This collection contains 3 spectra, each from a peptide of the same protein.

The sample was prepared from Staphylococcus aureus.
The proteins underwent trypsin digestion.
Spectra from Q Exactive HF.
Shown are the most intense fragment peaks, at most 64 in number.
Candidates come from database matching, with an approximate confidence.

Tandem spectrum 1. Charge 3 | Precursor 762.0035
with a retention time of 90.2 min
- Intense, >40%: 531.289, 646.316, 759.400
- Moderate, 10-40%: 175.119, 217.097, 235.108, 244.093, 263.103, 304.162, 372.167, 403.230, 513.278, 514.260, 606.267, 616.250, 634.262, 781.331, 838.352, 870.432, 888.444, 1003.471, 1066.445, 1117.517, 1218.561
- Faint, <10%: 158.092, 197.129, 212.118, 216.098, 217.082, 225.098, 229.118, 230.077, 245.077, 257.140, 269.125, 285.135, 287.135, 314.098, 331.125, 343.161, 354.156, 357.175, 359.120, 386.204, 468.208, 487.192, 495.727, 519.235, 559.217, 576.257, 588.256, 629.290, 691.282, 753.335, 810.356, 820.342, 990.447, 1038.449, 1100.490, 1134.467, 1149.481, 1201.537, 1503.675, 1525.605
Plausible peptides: {"FDFSHFGPMTNDEIDQVER": "99%"}
Explained peaks: 175.119 y1, 304.162 y2, 403.230 y3, 531.289 y4, 646.316 y5, 759.400 y6, 888.444 y7, 1003.471 y8, 1117.517 y9, 1218.561 y10, 1503.675 y13, 263.103 b2, 634.262 b5, 781.331 b6, 838.352 b7, 468.208 b8++, 1066.445 b9, 1525.605 b13, 158.092 y1-NH3, 287.135 y2-NH3, 386.204 y3-NH3, 513.278 y4-H2O, 514.260 y4-NH3, 257.140 y4-H2O++, 629.290 y5-NH3, 870.432 y7-H2O, 1100.490 y9-NH3, 1201.537 y10-NH3, 616.250 b5-H2O, 820.342 b7-H2O, 1149.481 b10-H2O, 235.108 a2, 606.267 a5, 753.335 a6, 810.356 a7, 1038.449 a9, 216.098 internal TN, 217.082 internal DE-CO, 225.098 internal SH, 229.118 internal ID, 230.077 internal ND, 244.093 internal DQ, 245.077 internal DE, 285.135 internal HF, 331.125 internal TND, 343.161 internal DQV, 354.156 internal FSH-H2O, 357.175 internal IDQ, 359.120 internal NDE, 372.167 internal FSH, 487.192 internal DFSH, 519.235 internal FSHF, 559.217 internal PMTND

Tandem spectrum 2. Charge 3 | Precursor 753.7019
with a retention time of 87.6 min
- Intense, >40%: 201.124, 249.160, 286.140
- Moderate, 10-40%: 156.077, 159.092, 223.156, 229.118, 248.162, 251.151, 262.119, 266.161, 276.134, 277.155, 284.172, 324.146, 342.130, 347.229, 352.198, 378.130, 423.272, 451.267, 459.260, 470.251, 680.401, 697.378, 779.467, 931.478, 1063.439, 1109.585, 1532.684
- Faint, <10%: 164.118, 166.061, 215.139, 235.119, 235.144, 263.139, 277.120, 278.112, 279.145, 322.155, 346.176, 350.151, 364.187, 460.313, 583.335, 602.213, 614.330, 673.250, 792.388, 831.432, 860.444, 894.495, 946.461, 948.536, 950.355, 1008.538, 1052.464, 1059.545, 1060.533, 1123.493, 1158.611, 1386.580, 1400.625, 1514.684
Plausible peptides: {"LYVTIHPEDMEAYNIWHK": "99%"}
Explained peaks: 284.172 y2, 470.251 y3, 583.335 y4, 697.378 y5, 860.444 y6, 931.478 y7, 1532.684 y12, 277.155 b2, 266.161 y2-H2O, 1514.684 y12-H2O, 459.260 b4-H2O, 249.160 a2, 342.130 internal PED, 346.176 internal YVT-H2O, 352.198 internal TIH, 364.187 internal YVT, 451.267 internal VTIH, 602.213 internal PEDME, 673.250 internal PEDMEA, 159.092 Imm-W
Looks chimeric with: DLGITNDVGYIVTK, charge 2, m/z 754.40; its peaks: 229.118 b2, 248.162 y2, 286.140 b3, 347.229 y3, 460.313 y4, 680.401 y6, 779.467 y7, 894.495 y8, 1008.538 y9, 1109.585 y10

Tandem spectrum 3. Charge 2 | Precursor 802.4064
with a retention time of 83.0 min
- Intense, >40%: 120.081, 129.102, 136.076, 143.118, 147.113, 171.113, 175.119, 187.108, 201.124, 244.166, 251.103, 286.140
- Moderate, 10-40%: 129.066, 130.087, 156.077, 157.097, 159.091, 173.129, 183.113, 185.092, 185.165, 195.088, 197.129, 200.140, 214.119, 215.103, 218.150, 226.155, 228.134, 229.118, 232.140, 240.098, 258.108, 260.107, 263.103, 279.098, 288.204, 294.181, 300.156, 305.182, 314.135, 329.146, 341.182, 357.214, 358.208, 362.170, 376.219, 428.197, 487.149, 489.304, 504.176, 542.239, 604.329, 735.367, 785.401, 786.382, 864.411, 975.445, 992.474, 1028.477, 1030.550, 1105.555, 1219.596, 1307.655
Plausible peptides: {"GIDVNIQEMDIASAK": "99%"}
Explained peaks: 147.113 y1, 218.150 y2, 305.182 y3, 376.219 y4, 489.304 y5, 604.329 y6, 735.367 y7, 864.411 y8, 992.474 y9, 1105.555 y10, 1219.596 y11, 171.113 b2, 286.140 b3, 129.102 y1-H2O, 130.087 y1-NH3, 200.140 y2-H2O, 201.124 y2-NH3, 358.208 y4-H2O, 975.445 y9-NH3, 143.118 a2, 300.156 internal DIA, 329.146 internal DVN, 504.176 internal QEMD

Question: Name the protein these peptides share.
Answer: Alanine--tRNA ligase (alaS, P67010).

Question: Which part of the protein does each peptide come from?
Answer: LYVTIHPEDMEAYNIWHK (125-142), FDFSHFGPMTNDEIDQVER (597-615), GIDVNIQEMDIASAK (624-638).

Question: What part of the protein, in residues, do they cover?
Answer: Covered residues: 52/876 (6%).